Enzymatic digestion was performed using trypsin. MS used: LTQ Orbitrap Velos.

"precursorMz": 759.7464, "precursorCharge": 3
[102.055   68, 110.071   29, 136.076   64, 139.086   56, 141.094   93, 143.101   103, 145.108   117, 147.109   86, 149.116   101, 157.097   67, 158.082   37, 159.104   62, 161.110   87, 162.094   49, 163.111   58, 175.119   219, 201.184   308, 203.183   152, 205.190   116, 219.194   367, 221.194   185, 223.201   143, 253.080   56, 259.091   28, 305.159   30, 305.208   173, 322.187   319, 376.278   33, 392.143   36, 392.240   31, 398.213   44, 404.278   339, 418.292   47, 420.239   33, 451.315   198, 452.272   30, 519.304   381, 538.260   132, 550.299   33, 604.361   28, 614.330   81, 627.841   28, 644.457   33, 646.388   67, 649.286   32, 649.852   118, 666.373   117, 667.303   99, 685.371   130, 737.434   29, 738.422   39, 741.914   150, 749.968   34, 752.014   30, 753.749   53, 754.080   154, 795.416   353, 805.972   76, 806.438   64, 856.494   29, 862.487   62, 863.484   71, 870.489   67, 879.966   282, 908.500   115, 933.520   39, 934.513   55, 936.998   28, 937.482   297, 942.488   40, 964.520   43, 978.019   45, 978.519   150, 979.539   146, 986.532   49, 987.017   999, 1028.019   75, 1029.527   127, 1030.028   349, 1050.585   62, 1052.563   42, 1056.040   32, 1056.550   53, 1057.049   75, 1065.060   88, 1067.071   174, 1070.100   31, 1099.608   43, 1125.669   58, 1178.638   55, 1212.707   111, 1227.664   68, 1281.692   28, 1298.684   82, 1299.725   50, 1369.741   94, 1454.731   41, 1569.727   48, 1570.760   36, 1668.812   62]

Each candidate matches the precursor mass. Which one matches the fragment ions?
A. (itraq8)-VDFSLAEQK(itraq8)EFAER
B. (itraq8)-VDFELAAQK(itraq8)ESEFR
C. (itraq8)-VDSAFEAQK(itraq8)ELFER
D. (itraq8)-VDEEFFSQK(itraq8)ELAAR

B; (itraq8)-VDFELAAQK(itraq8)ESEFR. Matched b and y ions: 7 for A, 27 for B, 6 for C and 5 for D.

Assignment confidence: 99%
Ion assignments:
| m/z | ion |
|---|---|
| 102.06 | imm E |
| 175.12 | y1 |
| 305.16 | y2-NH3 |
| 322.19 | y2 |
| 392.14 | DFE internal |
| 404.28 | b1 |
| 519.30 | b2 |
| 538.26 | y4 |
| 550.30 | y6^2+ |
| 614.33 | y7^2+ |
| 649.29 | y5-H2O |
| 649.85 | y8^2+ |
| 666.37 | b3 |
| 667.30 | y5 |
| 685.37 | y9^2+ |
| 741.91 | y10^2+ |
| 753.75 | precursor-H2O^3+ |
| 754.08 | precursor-NH3^3+ |
| 795.42 | b4 |
| 805.97 | b9^2+ |
| 806.44 | y11^2+ |
| 870.49 | b10^2+ |
| 879.97 | y12^2+ |
| 908.50 | b5 |
| 937.48 | y13^2+ |
| 978.52 | b12^2+ |
| 979.54 | b6 |
| 1050.59 | b7 |
| 1099.61 | y6 |
| 1178.64 | b8 |
| 1227.66 | y7 |
| 1281.69 | y8-NH3 |
| 1298.68 | y8 |
| 1369.74 | y9 |